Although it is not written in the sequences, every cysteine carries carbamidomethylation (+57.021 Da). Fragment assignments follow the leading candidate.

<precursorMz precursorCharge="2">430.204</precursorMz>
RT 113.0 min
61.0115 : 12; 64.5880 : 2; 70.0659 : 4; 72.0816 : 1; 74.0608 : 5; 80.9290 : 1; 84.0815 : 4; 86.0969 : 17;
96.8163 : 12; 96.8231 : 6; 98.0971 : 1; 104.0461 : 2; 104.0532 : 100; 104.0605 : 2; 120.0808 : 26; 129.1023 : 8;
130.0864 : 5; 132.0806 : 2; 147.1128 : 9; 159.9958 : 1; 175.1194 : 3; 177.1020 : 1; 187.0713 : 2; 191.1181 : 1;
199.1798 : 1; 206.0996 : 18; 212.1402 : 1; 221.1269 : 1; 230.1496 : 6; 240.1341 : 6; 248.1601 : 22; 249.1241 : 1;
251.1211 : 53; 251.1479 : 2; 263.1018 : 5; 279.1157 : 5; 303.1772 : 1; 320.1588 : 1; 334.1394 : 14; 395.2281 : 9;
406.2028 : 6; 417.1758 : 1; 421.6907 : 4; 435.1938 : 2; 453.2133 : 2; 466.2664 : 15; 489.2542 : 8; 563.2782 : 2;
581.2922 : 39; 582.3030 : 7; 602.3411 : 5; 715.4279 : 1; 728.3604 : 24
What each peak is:
147.1128: y(1) +K
248.1601: y(2) +T
395.2281: y(3) +F
466.2664: y(4) +A
581.2922: y(5) +D
728.3604: y(6) +F
279.1157: b(2) +MF
129.1023: y(1)-18
130.0864: y(1)-17
230.1496: y(2)-18
563.2782: y(5)-18
251.1211: a(2)
421.6907: precursor-17^2
187.0713: internal DA
221.1269: internal FT-28
249.1241: internal FT
263.1018: internal FD
320.1588: internal AFT
334.1394: internal FDA
74.0608: Imm-T
84.0815: Imm-K-17
104.0532: Imm-M
120.0808: Imm-F
Candidate sequences:
* MFDAFTK [secure]
Formula: C40H58N8O11S
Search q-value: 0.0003
Observed mass: 858.393 Da
Order not shown by the fragments: none

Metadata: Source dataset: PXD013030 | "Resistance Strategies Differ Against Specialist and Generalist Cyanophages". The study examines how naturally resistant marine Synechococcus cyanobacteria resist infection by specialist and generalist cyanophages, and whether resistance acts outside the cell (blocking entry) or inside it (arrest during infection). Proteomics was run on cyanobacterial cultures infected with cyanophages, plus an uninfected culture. Protein cleavage by trypsin. Spectra from Q Exactive, fragmentation method HCD.